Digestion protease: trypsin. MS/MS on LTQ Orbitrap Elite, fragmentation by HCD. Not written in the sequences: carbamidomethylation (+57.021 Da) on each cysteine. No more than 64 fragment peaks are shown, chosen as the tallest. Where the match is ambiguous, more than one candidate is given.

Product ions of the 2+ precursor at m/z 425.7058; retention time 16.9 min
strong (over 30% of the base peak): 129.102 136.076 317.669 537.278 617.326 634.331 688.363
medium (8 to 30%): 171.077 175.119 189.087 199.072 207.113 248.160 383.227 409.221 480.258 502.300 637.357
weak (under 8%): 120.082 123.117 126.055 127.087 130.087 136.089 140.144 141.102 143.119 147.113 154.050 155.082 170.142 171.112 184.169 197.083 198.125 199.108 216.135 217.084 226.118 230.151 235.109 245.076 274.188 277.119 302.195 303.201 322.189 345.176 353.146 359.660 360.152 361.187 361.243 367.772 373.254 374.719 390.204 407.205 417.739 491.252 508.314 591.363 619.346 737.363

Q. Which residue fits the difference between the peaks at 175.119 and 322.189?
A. The observed gap, 147.070, agrees with the residue mass of phenylalanine (F), 147.068.

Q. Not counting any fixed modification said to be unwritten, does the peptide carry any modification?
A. No, none to report.

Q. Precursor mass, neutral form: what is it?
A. 849.397 Da; that is (m/z − 1.00728) times 2.

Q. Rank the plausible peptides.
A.
1) ESPGASFR 0.99

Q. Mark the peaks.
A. Imm-F (120.082) | int. PG-CO (127.087) | int. PG (155.082) | y(1) (175.119) | a(2) (189.087) | b(2)-H2O (199.072) | int. SF-CO (207.113) | b(2) (217.084) | int. PGA (226.118) | int. SF (235.109) | y(6) 2+ (317.669) | y(2) (322.189) | b(4)-H2O (353.146) | y(7) 2+ (361.187) | y(3) (409.221) | y(4) (480.258) | y(5) (537.278) | y(6) (634.331)

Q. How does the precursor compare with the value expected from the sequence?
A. The theoretical value, m/z 425.7063, yields a relative error of -1.2 ppm.

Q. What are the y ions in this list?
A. y1, y2, y3, y4, y5, y6 and y7.

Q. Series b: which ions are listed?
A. b2.

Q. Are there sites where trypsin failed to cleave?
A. Missed sites: 0.